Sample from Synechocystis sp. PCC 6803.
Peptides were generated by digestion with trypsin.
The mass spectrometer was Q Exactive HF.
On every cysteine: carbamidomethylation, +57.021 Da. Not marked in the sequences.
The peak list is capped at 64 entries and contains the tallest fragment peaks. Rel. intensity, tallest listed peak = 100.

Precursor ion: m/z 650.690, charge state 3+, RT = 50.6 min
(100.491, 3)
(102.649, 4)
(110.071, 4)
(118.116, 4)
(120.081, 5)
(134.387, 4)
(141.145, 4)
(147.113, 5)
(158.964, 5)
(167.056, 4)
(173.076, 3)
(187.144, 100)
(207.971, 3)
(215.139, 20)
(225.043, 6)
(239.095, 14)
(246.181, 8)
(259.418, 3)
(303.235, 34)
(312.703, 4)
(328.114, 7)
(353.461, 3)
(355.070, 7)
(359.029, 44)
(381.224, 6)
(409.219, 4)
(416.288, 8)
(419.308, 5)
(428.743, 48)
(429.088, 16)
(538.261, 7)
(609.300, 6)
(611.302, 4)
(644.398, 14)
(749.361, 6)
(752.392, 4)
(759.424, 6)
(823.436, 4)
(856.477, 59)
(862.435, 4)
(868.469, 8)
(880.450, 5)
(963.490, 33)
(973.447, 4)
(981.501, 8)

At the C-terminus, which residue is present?
Lysine [K].

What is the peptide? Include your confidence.
TIASLHEAGTLPDDIGLVK - confident

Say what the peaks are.
147.113 y1 | 246.181 y2 | 416.288 y4 | 644.398 y6 | 759.424 y7 | 856.477 y8 | 428.743 y8^2 | 868.469 y17^2 | 215.139 b2 | 752.392 b7 | 823.436 b8 | 880.450 b9 | 981.501 b10 | 862.435 b9-18 | 963.490 b10-18 | 187.144 a2 | 328.114 int. PDD | 409.219 int. ASLH | 611.302 int. PDDIGL | 110.071 imm(H)

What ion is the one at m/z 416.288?
m/z 416.288 corresponds to y4, i.e. the last 4 residues (GLVK), charge 1+.